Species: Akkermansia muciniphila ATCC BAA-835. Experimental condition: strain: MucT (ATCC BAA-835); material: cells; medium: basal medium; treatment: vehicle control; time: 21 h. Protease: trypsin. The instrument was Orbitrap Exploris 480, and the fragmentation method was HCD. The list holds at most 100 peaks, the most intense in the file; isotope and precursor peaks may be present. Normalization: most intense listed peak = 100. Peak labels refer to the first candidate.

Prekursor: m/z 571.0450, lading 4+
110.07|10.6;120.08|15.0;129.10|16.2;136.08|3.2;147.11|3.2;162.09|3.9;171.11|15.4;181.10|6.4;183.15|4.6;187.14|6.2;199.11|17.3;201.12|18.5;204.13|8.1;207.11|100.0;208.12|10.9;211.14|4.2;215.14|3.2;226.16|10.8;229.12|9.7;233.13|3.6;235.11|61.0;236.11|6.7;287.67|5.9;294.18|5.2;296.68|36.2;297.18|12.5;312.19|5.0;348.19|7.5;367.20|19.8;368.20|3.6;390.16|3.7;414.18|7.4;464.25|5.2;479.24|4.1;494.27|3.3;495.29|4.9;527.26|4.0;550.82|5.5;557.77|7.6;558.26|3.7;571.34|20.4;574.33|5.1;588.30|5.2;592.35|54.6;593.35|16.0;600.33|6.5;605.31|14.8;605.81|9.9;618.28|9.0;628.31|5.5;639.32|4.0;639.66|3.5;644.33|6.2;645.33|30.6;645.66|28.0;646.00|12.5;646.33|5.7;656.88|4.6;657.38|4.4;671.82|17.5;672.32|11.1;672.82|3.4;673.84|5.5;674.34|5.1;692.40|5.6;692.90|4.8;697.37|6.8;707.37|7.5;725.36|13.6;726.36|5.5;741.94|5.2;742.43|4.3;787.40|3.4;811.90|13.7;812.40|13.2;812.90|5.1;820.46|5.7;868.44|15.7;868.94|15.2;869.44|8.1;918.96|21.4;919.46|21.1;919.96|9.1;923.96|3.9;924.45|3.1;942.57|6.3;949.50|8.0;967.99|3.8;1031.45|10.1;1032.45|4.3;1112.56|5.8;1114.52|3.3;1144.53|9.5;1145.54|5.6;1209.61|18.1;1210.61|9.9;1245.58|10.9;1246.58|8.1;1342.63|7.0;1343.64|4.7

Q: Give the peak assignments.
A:
- 147.11: y1
- 204.13: y2
- 367.20: y3
- 495.29: y4
- 592.35: y5
- 296.68: y5^2+
- 707.37: y6
- 820.46: y7
- 949.50: y8
- 1112.56: y9
- 1209.61: y10
- 605.31: y10^2+
- 673.84: y11^2+
- 811.90: y13^2+
- 868.44: y14^2+
- 918.96: y15^2+
- 645.33: y16^3+
- 235.11: b2
- 348.19: b3
- 129.10: y1-H2O
- 207.11: a2
- 171.11: int(PT-CO)
- 181.10: int(PT-H2O)
- 183.15: int(LP-CO)
- 187.14: int(TI-CO)
- 199.11: int(PT)
- 201.12: int(ID-CO)
- 211.14: int(LP)
- 215.14: int(TI)
- 226.16: int(PK)
- 229.12: int(ID)
- 294.18: int(LPT-H2O)
- 312.19: int(LPT)
- 414.18: int(FEH)
- 527.26: int(IFEH)
- 588.30: int(PTIFE)
- 618.28: int(PYEID)
- 725.36: int(PTIFEH)
- 110.07: immonium H
- 120.08: immonium F
- 136.08: immonium Y
- 208.12: a2 13C
- 236.11: b2 13C
- 297.18: y5^2+ 13C
- 368.20: y3 13C
- 593.35: y5 13C
- 605.81: y10^2+ 13C
- 645.66: y16^3+ 13C
- 646.00: y16^3+ 13C2
- 646.33: y16^3+ 13C3
- 674.34: y11^2+ 13C
- 726.36: int(PTIFEH) 13C
- 812.40: y13^2+ 13C
- 812.90: y13^2+ 13C2
- 868.94: y14^2+ 13C
- 869.44: y14^2+ 13C2
- 919.46: y15^2+ 13C
- 919.96: y15^2+ 13C2
- 1210.61: y10 13C

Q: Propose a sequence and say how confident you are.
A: SFLPTIFEHPYEIDPKYGK
How sure: very strong, 99%

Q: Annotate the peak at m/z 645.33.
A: At m/z 645.33: y16^3+, corresponding to the last 16 residues (PTIFEHPYEIDPKYGK), charge 3+.

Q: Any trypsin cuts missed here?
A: The number of missed sites is 1: after K16.

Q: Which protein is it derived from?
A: Alpha-glucan phosphorylase (Amuc_0235, B2UMC9), residues 4 to 22.